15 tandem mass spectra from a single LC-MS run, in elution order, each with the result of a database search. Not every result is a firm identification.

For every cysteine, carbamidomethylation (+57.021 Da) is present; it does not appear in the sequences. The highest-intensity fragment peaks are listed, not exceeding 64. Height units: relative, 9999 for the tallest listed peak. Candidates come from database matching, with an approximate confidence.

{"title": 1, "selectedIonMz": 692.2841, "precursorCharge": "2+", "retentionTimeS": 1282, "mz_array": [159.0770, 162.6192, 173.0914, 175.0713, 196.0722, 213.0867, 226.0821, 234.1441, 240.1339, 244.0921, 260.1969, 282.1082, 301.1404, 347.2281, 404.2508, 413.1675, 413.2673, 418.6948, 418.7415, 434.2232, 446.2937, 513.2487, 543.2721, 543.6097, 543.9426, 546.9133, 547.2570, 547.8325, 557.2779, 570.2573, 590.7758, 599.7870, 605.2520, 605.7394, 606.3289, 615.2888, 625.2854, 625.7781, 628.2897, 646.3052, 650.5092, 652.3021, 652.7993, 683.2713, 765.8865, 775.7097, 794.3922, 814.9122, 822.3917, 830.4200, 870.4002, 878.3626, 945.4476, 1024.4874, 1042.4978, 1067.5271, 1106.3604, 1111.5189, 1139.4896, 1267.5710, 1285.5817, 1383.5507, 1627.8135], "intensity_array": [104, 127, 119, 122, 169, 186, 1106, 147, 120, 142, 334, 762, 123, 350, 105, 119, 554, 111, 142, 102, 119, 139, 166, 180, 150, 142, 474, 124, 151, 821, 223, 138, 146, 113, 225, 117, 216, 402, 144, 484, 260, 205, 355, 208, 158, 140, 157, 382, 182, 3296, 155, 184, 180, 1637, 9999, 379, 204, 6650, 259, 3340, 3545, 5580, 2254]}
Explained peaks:
y2 +LK: 260.1969
y3 +S: 347.2281
y4 +V: 446.2937
y5 +C: 606.3289
y7 +HS: 830.4200
y8 +D: 945.4476
y9 +P: 1042.4978
y10^2+ +S[+79.9663]: 605.2520
b2 +SS: 175.0713
y9-H2O: 1024.4874
y10-H3PO4: 1111.5189
b3-H3PO4: 244.0921
b10-H2O: 1106.3604
b11-H3PO4: 1139.4896
prec-H2O^2+: 683.2713
PD internal: 213.0867
Potential peptides: {"SSS[+79.9663]PDHSCVSLK": "99%"}
PTMs: phosphorylation on S3 | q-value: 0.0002

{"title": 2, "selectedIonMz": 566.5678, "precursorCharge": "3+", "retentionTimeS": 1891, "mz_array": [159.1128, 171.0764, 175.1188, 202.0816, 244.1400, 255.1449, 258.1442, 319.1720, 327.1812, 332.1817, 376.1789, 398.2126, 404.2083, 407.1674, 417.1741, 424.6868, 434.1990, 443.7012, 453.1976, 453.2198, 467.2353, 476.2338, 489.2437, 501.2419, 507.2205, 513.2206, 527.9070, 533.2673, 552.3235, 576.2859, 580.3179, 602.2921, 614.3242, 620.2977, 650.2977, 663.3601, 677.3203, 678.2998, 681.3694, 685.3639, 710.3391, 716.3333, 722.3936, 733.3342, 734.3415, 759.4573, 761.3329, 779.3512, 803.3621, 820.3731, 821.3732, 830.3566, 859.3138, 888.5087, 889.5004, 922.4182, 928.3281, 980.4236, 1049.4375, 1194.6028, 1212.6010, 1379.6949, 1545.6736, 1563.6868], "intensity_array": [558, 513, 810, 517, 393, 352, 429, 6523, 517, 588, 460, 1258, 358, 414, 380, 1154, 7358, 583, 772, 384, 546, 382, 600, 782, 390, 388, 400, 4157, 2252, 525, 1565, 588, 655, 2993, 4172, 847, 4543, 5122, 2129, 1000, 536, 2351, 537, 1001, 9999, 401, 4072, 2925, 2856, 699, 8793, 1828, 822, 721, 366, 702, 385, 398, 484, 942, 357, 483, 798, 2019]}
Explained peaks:
y1 +R: 175.1188
y3 +GS: 319.1720
y4 +D: 434.1990
y5 +V: 533.2673
y6 +S: 620.2977
y7 +G: 677.3203
y8 +G: 734.3415
y9 +S: 821.3732
y10 +T: 922.4182
b2 +SR: 244.1400
y4-NH3: 417.1741
y6-H2O: 602.2921
y8-H2O: 716.3333
y9-H2O: 803.3621
y10-NH3^2+: 453.1976
b4-H3PO4: 398.2126
b6-H3PO4: 678.2998
b7-H3PO4: 779.3512
b7-H2O: 859.3138
b10-H3PO4: 980.4236
SGG internal: 202.0816
Potential peptides: {"SRT[+79.9663]AS[+79.9663]LTSGGSVDGSR": "60%", "S[+79.9663]RTAS[+79.9663]LTSGGSVDGSR": "40%"}
The site of the modification is ambiguous.

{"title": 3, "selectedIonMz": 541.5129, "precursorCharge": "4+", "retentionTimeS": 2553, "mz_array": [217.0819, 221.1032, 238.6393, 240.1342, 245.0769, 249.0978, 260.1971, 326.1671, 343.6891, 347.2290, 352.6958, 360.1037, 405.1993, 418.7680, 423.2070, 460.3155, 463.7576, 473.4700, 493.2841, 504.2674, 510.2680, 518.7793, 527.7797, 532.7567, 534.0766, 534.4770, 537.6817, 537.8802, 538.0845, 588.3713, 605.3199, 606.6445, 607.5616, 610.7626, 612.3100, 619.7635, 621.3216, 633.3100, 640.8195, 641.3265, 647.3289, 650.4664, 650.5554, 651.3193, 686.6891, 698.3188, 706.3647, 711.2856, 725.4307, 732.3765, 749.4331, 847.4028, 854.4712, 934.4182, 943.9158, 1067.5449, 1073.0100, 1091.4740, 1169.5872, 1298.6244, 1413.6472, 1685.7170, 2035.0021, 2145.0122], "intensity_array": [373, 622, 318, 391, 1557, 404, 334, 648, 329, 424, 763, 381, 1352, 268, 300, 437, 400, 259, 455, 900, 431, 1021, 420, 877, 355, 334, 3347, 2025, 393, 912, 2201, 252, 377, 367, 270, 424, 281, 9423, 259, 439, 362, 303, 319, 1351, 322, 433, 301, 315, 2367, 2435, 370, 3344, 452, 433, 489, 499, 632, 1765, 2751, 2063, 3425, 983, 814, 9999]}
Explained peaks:
y2 +LK: 260.1971
y3 +S: 347.2290
y4 +L: 460.3155
y5 +Q: 588.3713
y6 +H: 725.4307
y7 +E: 854.4712
y9^2+ +EA: 527.7797
y10 +D: 1169.5872
y11 +E: 1298.6244
y12 +D: 1413.6472
b3 +EHR: 423.2070
b5 +VE: 651.3193
b5^2+: 326.1671
b10^2+: 619.7635
y9-H2O^2+: 518.7793
y12-H2O^2+: 698.3188
b2-H2O: 249.0978
b3-H2O: 405.1993
b4-H2O: 504.2674
b5-H2O: 633.3100
b6-H2O: 732.3765
b7-H2O: 847.4028
b9-H2O: 1091.4740
b10-H2O^2+: 610.7626
b12-NH3^2+: 711.2856
b14-H2O: 1685.7170
b16-NH3^2+: 943.9158
DE-CO internal: 217.0819
DE internal: 245.0769
DED internal: 360.1037
Potential peptides: {"EHRVEVDEDEAEHQLSLK": "99%"}
PTMs: none | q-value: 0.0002 | From protein: Nucleophosmin (npm1b, A0A6P6QRJ0)

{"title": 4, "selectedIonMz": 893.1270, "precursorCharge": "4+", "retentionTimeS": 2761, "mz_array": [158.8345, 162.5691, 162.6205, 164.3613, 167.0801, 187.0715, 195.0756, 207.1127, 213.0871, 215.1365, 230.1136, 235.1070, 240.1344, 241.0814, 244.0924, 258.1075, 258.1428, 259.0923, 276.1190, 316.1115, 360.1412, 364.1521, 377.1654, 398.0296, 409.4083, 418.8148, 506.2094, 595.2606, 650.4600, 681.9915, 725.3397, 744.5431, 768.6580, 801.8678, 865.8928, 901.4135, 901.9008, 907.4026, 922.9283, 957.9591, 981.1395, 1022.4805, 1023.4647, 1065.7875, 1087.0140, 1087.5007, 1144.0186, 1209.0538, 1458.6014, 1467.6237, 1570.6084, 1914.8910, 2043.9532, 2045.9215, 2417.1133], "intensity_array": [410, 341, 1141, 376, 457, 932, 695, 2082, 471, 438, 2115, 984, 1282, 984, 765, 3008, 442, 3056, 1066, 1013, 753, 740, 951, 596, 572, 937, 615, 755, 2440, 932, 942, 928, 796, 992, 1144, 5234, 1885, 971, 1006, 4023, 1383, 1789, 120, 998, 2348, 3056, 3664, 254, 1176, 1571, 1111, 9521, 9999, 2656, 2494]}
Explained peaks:
y2 +QE: 276.1190
y3 +T: 377.1654
y4 +E: 506.2094
b2 +AY: 235.1070
b3 +E: 364.1521
b14^2+: 865.8928
b15^2+ +A: 901.4135
b16 +L: 1914.8910
b16^2+: 957.9591
b17 +E: 2043.9532
b17^2+: 1022.4805
b17^3+: 681.9915
b18^2+ +E: 1087.0140
b20^2+ +GG: 1144.0186
y2-H2O: 258.1075
y2-NH3: 259.0923
y3-NH3: 360.1412
b26-NH3^2+: 1458.6014
a2: 207.1127
EG internal: 187.0715
TQ internal: 230.1136
EK-H2O internal: 240.1344
EGG internal: 244.0924
EK internal: 258.1428
DEA internal: 316.1115
Potential peptides: {"AYEKPPERKEEEDEALEEGGEGEDESMETQE": "90%"}
PTMs: none | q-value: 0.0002

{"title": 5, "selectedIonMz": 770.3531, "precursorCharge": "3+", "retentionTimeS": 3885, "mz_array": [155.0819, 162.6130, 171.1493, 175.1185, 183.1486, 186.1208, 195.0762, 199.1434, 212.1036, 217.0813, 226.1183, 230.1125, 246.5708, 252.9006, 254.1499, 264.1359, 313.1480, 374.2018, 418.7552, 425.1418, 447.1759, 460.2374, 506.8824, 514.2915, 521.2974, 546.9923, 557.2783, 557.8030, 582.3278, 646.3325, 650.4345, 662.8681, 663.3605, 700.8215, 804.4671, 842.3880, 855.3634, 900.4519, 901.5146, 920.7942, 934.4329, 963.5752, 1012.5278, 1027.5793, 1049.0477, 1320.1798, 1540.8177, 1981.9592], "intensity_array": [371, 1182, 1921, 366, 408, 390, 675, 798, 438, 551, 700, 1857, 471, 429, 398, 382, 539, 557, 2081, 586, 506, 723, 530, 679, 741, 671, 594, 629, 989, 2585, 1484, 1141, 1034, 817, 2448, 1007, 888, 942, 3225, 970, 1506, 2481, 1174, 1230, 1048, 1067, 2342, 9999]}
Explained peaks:
y1 +R: 175.1185
y6: 646.3325
y10: 1027.5793
y10^2+: 514.2915
y11^2+ +S: 557.8030
y13^2+ +PL: 662.8681
b2 +TQ: 230.1125
y10-CH4SO: 963.5752
y19-H3PO4: 1981.9592
b2-H2O: 212.1036
PVG internal: 254.1499
Potential peptides: {"TQNSEEES[+79.9663]PLSPVGKPM[+15.9949]GIGR": "60%", "TQNS[+79.9663]EEESPLSPVGKPM[+15.9949]GIGR": "30%"}
The site of the modification is ambiguous.

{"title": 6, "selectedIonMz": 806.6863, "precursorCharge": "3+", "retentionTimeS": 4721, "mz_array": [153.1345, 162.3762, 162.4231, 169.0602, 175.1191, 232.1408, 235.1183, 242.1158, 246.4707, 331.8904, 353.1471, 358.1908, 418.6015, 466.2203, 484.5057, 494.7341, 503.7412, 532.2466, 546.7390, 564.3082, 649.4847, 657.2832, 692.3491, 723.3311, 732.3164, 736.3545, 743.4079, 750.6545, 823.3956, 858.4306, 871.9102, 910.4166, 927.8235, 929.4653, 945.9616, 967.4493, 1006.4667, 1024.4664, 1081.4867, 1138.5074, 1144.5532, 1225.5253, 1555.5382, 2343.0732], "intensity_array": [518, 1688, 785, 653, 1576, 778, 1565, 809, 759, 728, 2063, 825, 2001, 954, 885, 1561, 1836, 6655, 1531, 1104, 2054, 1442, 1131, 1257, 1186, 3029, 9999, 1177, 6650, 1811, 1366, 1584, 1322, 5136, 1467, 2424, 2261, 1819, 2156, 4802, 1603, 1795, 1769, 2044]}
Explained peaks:
y1 +R: 175.1191
y4 +EFI: 564.3082
y6 +GD: 736.3545
y7 +S: 823.3956
y8 +S: 910.4166
y9 +G: 967.4493
y10 +G: 1024.4664
y11 +G: 1081.4867
y12 +G: 1138.5074
y13 +S: 1225.5253
b2 +HP: 235.1183
y10-H2O: 1006.4667
y10-H2O^2+: 503.7412
y11-H2O^2+: 532.2466
b6-H3PO4: 692.3491
Potential peptides: {"HPFLS[+79.9663]QSSTGASGGGGSSGDEFIR": "45%", "HPFLSQS[+79.9663]STGASGGGGSSGDEFIR": "25%", "HPFLSQSS[+79.9663]TGASGGGGSSGDEFIR": "20%", "HPFLSQSST[+79.9663]GASGGGGSSGDEFIR": "10%"}
The site of the modification is ambiguous.

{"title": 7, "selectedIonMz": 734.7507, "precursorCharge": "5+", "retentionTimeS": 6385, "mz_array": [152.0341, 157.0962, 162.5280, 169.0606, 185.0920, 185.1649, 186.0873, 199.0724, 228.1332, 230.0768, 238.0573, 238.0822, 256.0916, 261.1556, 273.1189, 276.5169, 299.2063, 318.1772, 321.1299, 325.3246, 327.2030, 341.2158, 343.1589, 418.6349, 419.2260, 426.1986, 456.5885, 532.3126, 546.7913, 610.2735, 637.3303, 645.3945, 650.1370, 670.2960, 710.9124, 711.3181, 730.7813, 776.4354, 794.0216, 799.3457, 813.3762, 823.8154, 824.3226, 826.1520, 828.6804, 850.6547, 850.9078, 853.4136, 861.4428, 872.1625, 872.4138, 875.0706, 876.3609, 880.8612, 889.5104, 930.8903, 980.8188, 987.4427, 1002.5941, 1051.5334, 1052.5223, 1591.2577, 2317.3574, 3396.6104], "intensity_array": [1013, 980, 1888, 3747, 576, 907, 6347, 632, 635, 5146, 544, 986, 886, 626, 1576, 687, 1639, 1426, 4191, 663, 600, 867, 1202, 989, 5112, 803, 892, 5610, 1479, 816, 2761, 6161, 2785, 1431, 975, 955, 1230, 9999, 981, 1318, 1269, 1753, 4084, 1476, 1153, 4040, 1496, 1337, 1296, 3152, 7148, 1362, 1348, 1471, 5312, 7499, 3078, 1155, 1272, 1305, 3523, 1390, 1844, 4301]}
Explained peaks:
y2 +NK: 261.1556
y3 +G: 318.1772
y4 +T: 419.2260
y5 +I: 532.3126
y6 +L: 645.3945
y7 +M: 776.4354
y8 +L: 889.5104
y9 +L: 1002.5941
b2 +GQ: 186.0873
b3 +S: 273.1189
b10: 876.3609
b2-NH3: 169.0606
b3-NH3: 256.0916
Potential peptides: {"GQSPSGSMGSDKDSHIQHMDKVNDELLMLITGNK": "90%"}
PTMs: none | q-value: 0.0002

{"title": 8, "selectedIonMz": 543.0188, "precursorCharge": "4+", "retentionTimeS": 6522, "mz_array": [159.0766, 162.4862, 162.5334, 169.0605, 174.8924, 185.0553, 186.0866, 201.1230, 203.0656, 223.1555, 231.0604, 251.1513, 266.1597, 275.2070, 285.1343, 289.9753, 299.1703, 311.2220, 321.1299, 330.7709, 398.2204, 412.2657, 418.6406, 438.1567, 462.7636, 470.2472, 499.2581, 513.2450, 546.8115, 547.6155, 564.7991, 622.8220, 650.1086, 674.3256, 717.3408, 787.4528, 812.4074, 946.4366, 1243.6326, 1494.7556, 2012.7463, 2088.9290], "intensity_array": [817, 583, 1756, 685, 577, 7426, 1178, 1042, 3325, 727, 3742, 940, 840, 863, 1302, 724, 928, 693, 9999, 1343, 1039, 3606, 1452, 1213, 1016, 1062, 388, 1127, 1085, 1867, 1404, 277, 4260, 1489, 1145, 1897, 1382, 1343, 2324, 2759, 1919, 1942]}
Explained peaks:
y2 +KK: 275.2070
y3 +H: 412.2657
y6 +FLD: 787.4528
y9^2+ +FGH: 564.7991
y10 +D: 1243.6326
y13^3+ +FHI: 547.6155
b2 +DD: 231.0604
y13-NH3^2+: 812.4074
a2: 203.0656
GQL internal: 299.1703
LFH internal: 398.2204
FHID internal: 513.2450
Potential peptides: {"DDGQLFHIDFGHFLDHKK": "90%"}
PTMs: none | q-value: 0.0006

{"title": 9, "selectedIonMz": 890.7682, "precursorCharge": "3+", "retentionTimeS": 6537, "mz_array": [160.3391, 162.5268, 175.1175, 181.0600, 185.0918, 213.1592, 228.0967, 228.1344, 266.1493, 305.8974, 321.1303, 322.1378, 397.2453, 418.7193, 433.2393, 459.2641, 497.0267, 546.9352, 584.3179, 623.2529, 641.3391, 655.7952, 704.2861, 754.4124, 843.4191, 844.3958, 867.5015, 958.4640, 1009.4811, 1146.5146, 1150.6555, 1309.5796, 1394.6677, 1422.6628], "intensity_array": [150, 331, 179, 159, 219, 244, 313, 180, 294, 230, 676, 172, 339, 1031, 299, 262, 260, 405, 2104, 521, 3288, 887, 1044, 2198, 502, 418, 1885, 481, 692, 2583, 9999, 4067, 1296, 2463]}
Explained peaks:
y1 +R: 175.1175
y5: 584.3179
y6 +G: 641.3391
y7 +L: 754.4124
y8 +L: 867.5015
y11 +PSV: 1150.6555
b12^2+: 704.2861
b3-H3PO4: 228.0967
b11-H3PO4: 1146.5146
b12-H3PO4: 1309.5796
b13-H3PO4: 1422.6628
PS internal: 185.0918
VL internal: 213.1592
IPSV internal: 397.2453
Potential peptides: {"S[+79.9663]ASTEATHEIHYIPSVLLGPPQSR": "45%", "SAS[+79.9663]TEATHEIHYIPSVLLGPPQSR": "20%", "SASTEAT[+79.9663]HEIHYIPSVLLGPPQSR": "10%", "SAST[+79.9663]EATHEIHYIPSVLLGPPQSR": "10%"}
The site of the modification is ambiguous.

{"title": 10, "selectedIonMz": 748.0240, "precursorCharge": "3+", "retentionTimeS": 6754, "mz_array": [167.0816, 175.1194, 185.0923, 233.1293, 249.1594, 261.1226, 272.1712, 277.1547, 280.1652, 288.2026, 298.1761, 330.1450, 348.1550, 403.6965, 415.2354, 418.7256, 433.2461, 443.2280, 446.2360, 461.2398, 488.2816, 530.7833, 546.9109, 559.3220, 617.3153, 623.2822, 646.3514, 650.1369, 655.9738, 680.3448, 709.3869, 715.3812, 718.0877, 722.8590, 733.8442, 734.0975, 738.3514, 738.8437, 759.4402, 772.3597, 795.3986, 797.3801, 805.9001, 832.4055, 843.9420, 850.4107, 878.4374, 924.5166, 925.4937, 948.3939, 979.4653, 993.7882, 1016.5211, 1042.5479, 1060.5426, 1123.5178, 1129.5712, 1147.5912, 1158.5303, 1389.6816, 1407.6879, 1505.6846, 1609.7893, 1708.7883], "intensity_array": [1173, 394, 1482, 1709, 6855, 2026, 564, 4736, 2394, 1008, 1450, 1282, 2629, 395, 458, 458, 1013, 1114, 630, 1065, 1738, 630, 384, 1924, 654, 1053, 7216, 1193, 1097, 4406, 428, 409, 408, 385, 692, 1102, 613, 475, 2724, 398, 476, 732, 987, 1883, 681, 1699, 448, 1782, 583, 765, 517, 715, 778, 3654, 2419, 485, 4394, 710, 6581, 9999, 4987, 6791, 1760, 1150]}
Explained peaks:
y1 +R: 175.1194
y2 +P: 272.1712
y4 +SS: 446.2360
y6 +PH: 680.3448
y8 +TS[+79.9663]: 948.3939
y10 +PI: 1158.5303
y11^2+ +S: 623.2822
y13 +PY: 1505.6846
y17^3+: 655.9738
b2 +YI: 277.1547
y8-H3PO4: 850.4107
y10-H3PO4: 1060.5426
y10-H3PO4^2+: 530.7833
y11-H3PO4: 1147.5912
y13-H3PO4: 1407.6879
a2: 249.1594
PSL-H2O internal: 280.1652
PSL internal: 298.1761
YPS-H2O internal: 330.1450
YPS internal: 348.1550
IYPS internal: 461.2398
Potential peptides: {"YIYPSLPYSPITS[+79.9663]PHSSPR": "90%", "YIYPSLPYSPIT[+79.9663]SPHSSPR": "10%"}
The site of the modification is ambiguous.
PTMs: phosphorylation on S13

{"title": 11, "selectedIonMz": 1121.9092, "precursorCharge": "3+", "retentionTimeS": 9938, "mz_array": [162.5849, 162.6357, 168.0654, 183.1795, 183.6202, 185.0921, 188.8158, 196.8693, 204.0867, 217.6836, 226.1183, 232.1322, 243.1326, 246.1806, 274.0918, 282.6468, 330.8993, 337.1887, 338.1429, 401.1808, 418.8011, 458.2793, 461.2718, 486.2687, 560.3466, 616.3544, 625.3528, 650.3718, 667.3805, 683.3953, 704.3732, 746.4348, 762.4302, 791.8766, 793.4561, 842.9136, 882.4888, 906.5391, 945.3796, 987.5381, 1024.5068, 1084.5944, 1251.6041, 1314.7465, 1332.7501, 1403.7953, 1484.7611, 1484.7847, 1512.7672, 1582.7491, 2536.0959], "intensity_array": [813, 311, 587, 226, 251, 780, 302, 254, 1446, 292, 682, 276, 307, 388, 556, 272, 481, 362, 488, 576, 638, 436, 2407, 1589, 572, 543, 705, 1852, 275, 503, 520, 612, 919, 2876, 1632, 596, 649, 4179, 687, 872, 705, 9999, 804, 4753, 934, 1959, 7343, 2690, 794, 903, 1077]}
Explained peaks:
y2 +VK: 246.1806
y4 +TN: 461.2718
y5 +V: 560.3466
y7 +TT: 762.4302
y9 +PQ: 987.5381
y10 +P: 1084.5944
y11 +S[+79.9663]: 1251.6041
y14 +PSF: 1582.7491
y14^2+: 791.8766
b4: 486.2687
b7 +PPL: 793.4561
b8 +I: 906.5391
y14-H3PO4: 1484.7847
b12-H2O: 1332.7501
b13-H2O: 1403.7953
PS internal: 185.0921
PQ internal: 226.1183
LE internal: 243.1326
Potential peptides: {"LPQFPPLILETTASATTPSFS[+79.9663]PPQTTVTNVK": "90%"}
PTMs: phosphorylation on S21 | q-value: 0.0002 | From protein: Microtubule-associated protein (LOC113053035, A0A6P6KM76)

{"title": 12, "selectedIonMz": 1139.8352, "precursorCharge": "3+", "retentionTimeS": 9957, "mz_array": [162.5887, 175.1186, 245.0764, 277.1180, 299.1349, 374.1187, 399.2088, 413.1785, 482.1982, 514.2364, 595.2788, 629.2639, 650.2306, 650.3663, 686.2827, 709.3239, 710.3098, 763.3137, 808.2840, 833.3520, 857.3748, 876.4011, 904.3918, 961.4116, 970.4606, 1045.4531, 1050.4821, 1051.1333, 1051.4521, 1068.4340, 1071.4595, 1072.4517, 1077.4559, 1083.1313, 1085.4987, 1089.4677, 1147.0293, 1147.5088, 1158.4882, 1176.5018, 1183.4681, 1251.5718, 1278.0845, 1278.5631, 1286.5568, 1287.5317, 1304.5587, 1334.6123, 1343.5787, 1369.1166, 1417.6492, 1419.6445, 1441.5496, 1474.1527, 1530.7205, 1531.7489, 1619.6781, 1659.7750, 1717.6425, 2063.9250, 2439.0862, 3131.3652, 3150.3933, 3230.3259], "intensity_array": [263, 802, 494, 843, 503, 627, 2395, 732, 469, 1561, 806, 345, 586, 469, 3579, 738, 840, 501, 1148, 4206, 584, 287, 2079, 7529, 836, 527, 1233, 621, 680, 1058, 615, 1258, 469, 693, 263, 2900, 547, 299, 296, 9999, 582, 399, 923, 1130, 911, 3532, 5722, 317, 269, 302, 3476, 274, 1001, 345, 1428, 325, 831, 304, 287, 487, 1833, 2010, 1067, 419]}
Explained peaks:
y1 +R: 175.1186
y3 +SH: 399.2088
y4 +D: 514.2364
y5 +D: 629.2639
y6 +G: 686.2827
y7 +F: 833.3520
y8 +A: 904.3918
y9 +G: 961.4116
y10 +Q: 1089.4677
y11 +S: 1176.5018
y12 +Q: 1304.5587
y13 +L: 1417.6492
y13^2+: 709.3239
y14 +L: 1530.7205
y15 +E: 1659.7750
y20^2+: 1147.0293
y22^2+ +DF: 1278.0845
y23^2+ +L: 1334.6123
y28^3+: 1083.1313
y10-H2O: 1071.4595
y10-NH3: 1072.4517
y11-H2O: 1158.4882
y12-H2O: 1286.5568
y12-NH3: 1287.5317
y24-H3PO4^2+: 1369.1166
y28-NH3: 3230.3259
b21-H2O: 2439.0862
DE internal: 245.0764
EF internal: 277.1180
PSN internal: 299.1349
DEE internal: 374.1187
PSNN internal: 413.1785
Potential peptides: {"GLPSNNS[+79.9663]LDFLDEEFELLQSQGAFGDDSHR": "85%", "GLPS[+79.9663]NNSLDFLDEEFELLQSQGAFGDDSHR": "10%"}
The site of the modification is ambiguous.
PTMs: phosphorylation on S7 | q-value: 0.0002

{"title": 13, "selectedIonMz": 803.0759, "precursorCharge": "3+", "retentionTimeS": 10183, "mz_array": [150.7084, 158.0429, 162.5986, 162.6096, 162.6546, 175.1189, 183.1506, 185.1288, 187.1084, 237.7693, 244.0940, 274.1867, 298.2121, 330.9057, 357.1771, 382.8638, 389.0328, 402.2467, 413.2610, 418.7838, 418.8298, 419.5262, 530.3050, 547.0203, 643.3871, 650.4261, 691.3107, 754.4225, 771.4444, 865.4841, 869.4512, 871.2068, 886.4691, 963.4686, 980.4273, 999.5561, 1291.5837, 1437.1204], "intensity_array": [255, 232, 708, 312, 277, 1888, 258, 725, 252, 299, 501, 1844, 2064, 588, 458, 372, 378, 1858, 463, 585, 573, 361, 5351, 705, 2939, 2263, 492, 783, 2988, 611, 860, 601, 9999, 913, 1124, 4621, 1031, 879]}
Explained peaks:
y1 +R: 175.1189
y2 +V: 274.1867
y3 +Q: 402.2467
y4 +Q: 530.3050
y5 +L: 643.3871
y6 +Q: 771.4444
y7 +D: 886.4691
y8 +L: 999.5561
b2 +LA: 185.1288
b3 +L: 298.2121
b9: 980.4273
y6-NH3: 754.4225
y7-NH3: 869.4512
b12-H2O: 1291.5837
SV internal: 187.1084
DQ internal: 244.0940
LDQ internal: 357.1771
Potential peptides: {"LALLAS[+79.9663]ESDLESVLDQLQQVR": "55%", "LALLASES[+79.9663]DLESVLDQLQQVR": "30%", "LALLASESDLES[+79.9663]VLDQLQQVR": "10%"}
The site of the modification is ambiguous.
From protein: Potassium voltage-gated channel subfamily C member 2-like isoform X1 (LOC113048494, A0A6P6K1V0)

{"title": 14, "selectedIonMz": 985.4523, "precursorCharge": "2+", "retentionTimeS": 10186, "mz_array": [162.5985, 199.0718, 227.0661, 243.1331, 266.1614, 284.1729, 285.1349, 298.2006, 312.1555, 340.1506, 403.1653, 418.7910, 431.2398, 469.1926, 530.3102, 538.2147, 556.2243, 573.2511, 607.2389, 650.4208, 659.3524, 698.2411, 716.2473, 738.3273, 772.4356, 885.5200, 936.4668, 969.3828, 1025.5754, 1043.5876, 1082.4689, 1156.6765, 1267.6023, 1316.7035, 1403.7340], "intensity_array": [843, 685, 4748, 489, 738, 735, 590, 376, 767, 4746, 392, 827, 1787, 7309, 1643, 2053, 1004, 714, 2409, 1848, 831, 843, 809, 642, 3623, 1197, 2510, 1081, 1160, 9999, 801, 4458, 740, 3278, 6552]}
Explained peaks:
y2 +HK: 284.1729
y3 +F: 431.2398
y4 +V: 530.3102
y5 +E: 659.3524
y6 +I: 772.4356
y7 +I: 885.5200
y9 +GT: 1043.5876
y10 +L: 1156.6765
y11 +C: 1316.7035
y12 +S: 1403.7340
y2-H2O: 266.1614
y9-H2O: 1025.5754
b2-H3PO4: 227.0661
b3-H3PO4: 340.1506
b4-H3PO4: 469.1926
b5-H3PO4: 556.2243
prec-H3PO4^2+: 936.4668
LE internal: 243.1331
FH internal: 285.1349
Potential peptides: {"[+42.0106]-S[+79.9663]DLESCLGTIIEVFHK": "99%"}
PTMs: acetylation on the N-terminus and phosphorylation on S1 | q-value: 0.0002 | From protein: Protein S100-B-like (LOC113069716, A0A6P6MQB3)

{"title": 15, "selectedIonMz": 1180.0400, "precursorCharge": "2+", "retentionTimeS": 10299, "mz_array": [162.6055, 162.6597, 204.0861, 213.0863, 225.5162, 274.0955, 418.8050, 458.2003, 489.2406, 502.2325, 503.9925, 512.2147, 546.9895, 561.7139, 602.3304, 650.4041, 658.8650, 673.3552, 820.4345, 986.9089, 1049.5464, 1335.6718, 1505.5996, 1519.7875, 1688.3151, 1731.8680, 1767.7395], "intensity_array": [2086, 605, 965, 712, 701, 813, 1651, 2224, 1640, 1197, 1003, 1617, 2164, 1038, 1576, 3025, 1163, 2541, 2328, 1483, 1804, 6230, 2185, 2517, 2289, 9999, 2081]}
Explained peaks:
y4: 489.2406
y5 +L: 602.3304
y6 +A: 673.3552
y7 +F: 820.4345
y11: 1335.6718
y13 +AL: 1519.7875
y15 +PD: 1731.8680
PD internal: 213.0863
Potential peptides: {"TS[+79.9663]PDFPDALCELLFALQEGR": "80%", "T[+79.9663]SPDFPDALCELLFALQEGR": "10%"}
The site of the modification is ambiguous.
From protein: G-protein-signaling modulator 1 (gpsm3, A0A6P6R0J5)

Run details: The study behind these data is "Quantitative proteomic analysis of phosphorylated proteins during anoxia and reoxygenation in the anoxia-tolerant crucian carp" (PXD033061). Sample source (organism): Carassius carassius. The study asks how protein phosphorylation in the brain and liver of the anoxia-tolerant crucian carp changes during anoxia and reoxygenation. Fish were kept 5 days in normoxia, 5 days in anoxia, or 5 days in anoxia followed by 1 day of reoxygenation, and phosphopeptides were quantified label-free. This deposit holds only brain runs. Conditions of this sample: material: brain; extract: phosphopeptides (TiO2 enrichment). The proteins were cleaved with trypsin. Mass spectrometer used: Q Exactive.